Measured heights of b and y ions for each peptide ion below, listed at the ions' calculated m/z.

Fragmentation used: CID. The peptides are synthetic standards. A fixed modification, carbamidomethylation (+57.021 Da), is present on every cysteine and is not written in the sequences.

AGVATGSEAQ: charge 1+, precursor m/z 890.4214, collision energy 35
#1 299.171 [2] (b4)
#2 400.219 [2] (b5)
#3 434.188 [4] (y4)
#4 457.241 [4] (b6)
#5 491.210 [10] (y5)
#6 544.273 [8] (b7)
#7 592.257 [55] (y6)
#8 663.294 [29] (y7)
#9 673.315 [51] (b8)
#10 744.352 [100] (b9)
#11 762.363 [8] (y8)
#12 819.384 [1] (y9)

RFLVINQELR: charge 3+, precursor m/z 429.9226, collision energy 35
#1 175.119 [7] (y1)
#2 258.668 [9] (b4(2+))
#3 273.156 [5] (y4(2+))
#4 288.203 [17] (y2)
#5 304.177 [3] (b2)
#6 315.210 [21] (b5(2+))
#7 330.177 [39] (y5(2+))
#8 372.232 [16] (b6(2+))
#9 386.719 [31] (y6(2+))
#10 417.246 [46] (y3)
#11 436.261 [10] (b7(2+))
#12 492.795 [6] (y8(2+))
#13 500.782 [10] (b8(2+))
#14 516.329 [100] (b4)
#15 545.304 [27] (y4)
#16 557.324 [7] (b9(2+))
#17 629.413 [42] (b5)
#18 659.347 [38] (y5)
#19 743.456 [4] (b6)
#20 772.431 [3] (y6)

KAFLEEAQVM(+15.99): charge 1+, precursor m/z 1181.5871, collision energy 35
#1 589.334 [5] (b5)
#2 718.377 [11] (b6)
#3 789.414 [16] (b7)
#4 917.473 [32] (b8)
#5 982.455 [2] (y8)
#6 1016.541 [100] (b9)
#7 1053.492 [1] (y9)

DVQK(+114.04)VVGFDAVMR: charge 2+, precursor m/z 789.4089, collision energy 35
#1 306.159 [9] (y2)
#2 343.161 [6] (b3)
#3 405.228 [7] (y3)
#4 476.265 [28] (y4)
#5 551.780 [12] (b9(2+))
#6 585.299 [12] (b4)
#7 591.292 [29] (y5)
#8 618.332 [11] (y10(2+))
#9 682.361 [22] (y11(2+))
#10 684.367 [30] (b5)
#11 731.895 [33] (y12(2+))
#12 738.360 [26] (y6)
#13 795.382 [73] (y7)
#14 840.457 [10] (b7)
#15 894.450 [100] (y8)
#16 987.526 [13] (b8)
#17 993.519 [55] (y9)
#18 1102.553 [8] (b9)
#19 1173.590 [4] (b10)
#20 1235.656 [13] (y10)
#21 1272.658 [9] (b11)
#22 1403.699 [6] (b12)

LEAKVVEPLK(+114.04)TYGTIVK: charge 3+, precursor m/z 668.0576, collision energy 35
#1 243.134 [10] (b2)
#2 246.181 [3] (y2)
#3 314.171 [3] (b3)
#4 359.265 [2] (y3)
#5 433.753 [11] (b8(2+))
#6 442.266 [3] (b4)
#7 460.313 [3] (y4)
#8 490.295 [6] (b9(2+))
#9 512.295 [19] (y8(2+))
#10 517.334 [16] (y5)
#11 541.334 [6] (b5)
#12 568.837 [3] (y9(2+))
#13 611.364 [27] (b10(2+))
#14 617.364 [100] (y10(2+))
#15 640.403 [26] (b6)
#16 661.888 [2] (b11(2+))
#17 680.398 [21] (y6)
#18 681.885 [5] (y11(2+))
#19 731.419 [4] (y12(2+))
#20 743.419 [4] (b12(2+))
#21 769.445 [52] (b7)
#22 771.930 [4] (b13(2+))
#23 781.445 [74] (y7)
#24 822.454 [2] (b14(2+))
#25 845.001 [8] (y14(2+))
#26 866.498 [3] (b8)
#27 878.996 [5] (b15(2+))
#28 880.519 [48] (y15(2+))
#29 928.530 [6] (b16(2+))
#30 945.041 [7] (y16(2+))
#31 979.582 [23] (b9)
#32 1023.583 [16] (y8)
#33 1136.667 [1] (y9)
#34 1233.720 [1] (y10)

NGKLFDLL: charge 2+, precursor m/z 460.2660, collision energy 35
#1 132.102 [7] (y1)
#2 172.072 [4] (b2)
#3 245.186 [18] (y2)
#4 300.167 [7] (b3)
#5 338.177 [4] (b6(2+))
#6 360.213 [21] (y3)
#7 374.734 [2] (y6(2+))
#8 394.719 [72] (b7(2+))
#9 403.245 [12] (y7(2+))
#10 413.251 [12] (b4)
#11 507.281 [9] (y4)
#12 560.319 [28] (b5)
#13 620.365 [11] (y5)
#14 675.346 [33] (b6)
#15 748.460 [2] (y6)
#16 788.430 [100] (b7)
#17 805.482 [11] (y7)

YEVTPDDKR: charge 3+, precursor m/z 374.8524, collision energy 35
#1 152.111 [3] (y2(2+))
#2 175.119 [3] (y1)
#3 209.624 [38] (y3(2+))
#4 267.138 [1] (y4(2+))
#5 293.113 [51] (b2)
#6 303.214 [12] (y2)
#7 315.664 [42] (y5(2+))
#8 366.188 [19] (y6(2+))
#9 392.182 [2] (b3)
#10 415.722 [100] (y7(2+))
#11 474.719 [1] (b8(2+))
#12 480.243 [36] (y8(2+))
#13 493.229 [5] (b4)
#14 630.321 [18] (y5)
#15 705.309 [6] (b6)

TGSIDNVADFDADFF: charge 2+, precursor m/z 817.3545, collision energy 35
#1 246.108 [3] (b3)
#2 313.155 [38] (y2)
#3 359.193 [3] (b4)
#4 428.182 [6] (y3)
#5 474.219 [6] (b5)
#6 499.219 [16] (y4)
#7 588.262 [9] (b6)
#8 614.246 [47] (y5)
#9 687.331 [53] (b7)
#10 758.368 [59] (b8)
#11 761.314 [44] (y6)
#12 873.395 [38] (b9)
#13 876.341 [44] (y7)
#14 947.378 [75] (y8)
#15 1020.463 [66] (b10)
#16 1046.447 [12] (y9)
#17 1135.490 [25] (b11)
#18 1160.490 [6] (y10)
#19 1206.527 [28] (b12)
#20 1275.516 [9] (y11)
#21 1321.554 [100] (b13)
#22 1468.623 [16] (b14)

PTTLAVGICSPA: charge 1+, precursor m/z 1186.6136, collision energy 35
#1 413.239 [2] (b4)
#2 434.170 [3] (y4)
#3 484.277 [12] (b5)
#4 547.254 [6] (y5)
#5 583.345 [29] (b6)
#6 604.276 [16] (y6)
#7 640.366 [30] (b7)
#8 703.344 [24] (y7)
#9 753.451 [54] (b8)
#10 774.381 [16] (y8)
#11 887.466 [17] (y9)
#12 913.481 [32] (b9)
#13 988.513 [6] (y10)
#14 1000.513 [100] (b10)
#15 1097.566 [6] (b11)

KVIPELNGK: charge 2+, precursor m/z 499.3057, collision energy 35
#1 204.134 [1] (y2)
#2 228.171 [5] (b2)
#3 318.177 [2] (y3)
#4 329.182 [3] (y6(2+))
#5 341.255 [25] (b3)
#6 385.724 [11] (y7(2+))
#7 431.261 [6] (y4)
#8 435.258 [1] (y8(2+))
#9 560.304 [2] (y5)
#10 567.350 [3] (b5)
#11 657.357 [100] (y6)
#12 680.434 [2] (b6)
#13 770.441 [44] (y7)
#14 794.477 [2] (b7)
#15 851.499 [3] (b8)
#16 869.509 [34] (y8)

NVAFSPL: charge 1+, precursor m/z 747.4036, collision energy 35
#1 214.119 [2] (b2)
#2 229.155 [4] (y2)
#3 285.156 [11] (b3)
#4 316.187 [9] (y3)
#5 432.224 [13] (b4)
#6 463.255 [6] (y4)
#7 519.256 [100] (b5)
#8 534.292 [7] (y5)
#9 616.309 [3] (b6)
#10 633.361 [2] (y6)

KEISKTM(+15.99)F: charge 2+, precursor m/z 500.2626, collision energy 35
#1 166.086 [2] (y1)
#2 258.145 [7] (b2)
#3 313.122 [7] (y2)
#4 371.229 [14] (b3)
#5 371.694 [5] (y6(2+))
#6 414.169 [11] (y3)
#7 417.723 [32] (b7(2+))
#8 458.261 [7] (b4)
#9 542.264 [7] (y4)
#10 586.356 [14] (b5)
#11 629.296 [33] (y5)
#12 687.404 [4] (b6)
#13 742.380 [79] (y6)
#14 871.423 [100] (y7)

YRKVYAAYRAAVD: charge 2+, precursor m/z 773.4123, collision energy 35
#1 304.150 [3] (y3)
#2 320.172 [10] (b2)
#3 391.221 [1] (b6(2+))
#4 426.740 [1] (b7(2+))
#5 448.267 [4] (b3)
#6 531.289 [3] (y5)
#7 547.335 [3] (b4)
#8 586.322 [24] (b9(2+))
#9 613.830 [12] (y11(2+))
#10 621.841 [6] (b10(2+))
#11 657.359 [35] (b11(2+))
#12 691.881 [5] (y12(2+))
#13 694.352 [11] (y6)
#14 706.893 [100] (b12(2+))
#15 710.398 [5] (b5)
#16 765.389 [7] (y7)
#17 781.436 [3] (b6)
#18 836.426 [11] (y8)
#19 852.473 [6] (b7)
#20 999.489 [24] (y9)
#21 1015.536 [5] (b8)
#22 1098.558 [14] (y10)
#23 1226.653 [31] (y11)

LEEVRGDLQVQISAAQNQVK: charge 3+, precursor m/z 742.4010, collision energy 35
#1 243.134 [3] (b2)
#2 244.645 [1] (y4(2+))
#3 246.181 [2] (y2)
#4 342.687 [2] (b6(2+))
#5 372.177 [2] (b3)
#6 374.240 [3] (y3)
#7 423.227 [4] (y8(2+))
#8 456.743 [4] (b8(2+))
#9 471.245 [4] (b4)
#10 479.769 [4] (y9(2+))
#11 488.283 [22] (y4)
#12 520.772 [15] (b9(2+))
#13 543.799 [7] (y10(2+))
#14 570.306 [21] (b10(2+))
#15 593.333 [10] (y11(2+))
#16 616.341 [30] (y5)
#17 627.346 [9] (b5)
#18 634.336 [70] (b11(2+))
#19 657.362 [13] (y12(2+))
#20 684.367 [3] (b6)
#21 687.378 [71] (y6)
#22 690.878 [100] (b12(2+))
#23 713.904 [32] (y13(2+))
#24 734.394 [39] (b13(2+))
#25 758.416 [41] (y7)
#26 769.912 [30] (b14(2+))
#27 771.418 [10] (y14(2+))
#28 799.394 [6] (b7)
#29 805.431 [28] (b15(2+))
#30 845.448 [91] (y8)
#31 869.460 [27] (b16(2+))
#32 877.979 [4] (y16(2+))
#33 912.479 [7] (b8)
#34 926.482 [11] (b17(2+))
#35 927.513 [8] (y17(2+))
#36 958.532 [31] (y9)
#37 990.511 [13] (b18(2+))
#38 992.035 [12] (y18(2+))
#39 1040.537 [80] (b9)
#40 1086.590 [14] (y10)
#41 1139.605 [9] (b10)
#42 1185.659 [3] (y11)
#43 1267.664 [5] (b11)
#44 1380.748 [2] (b12)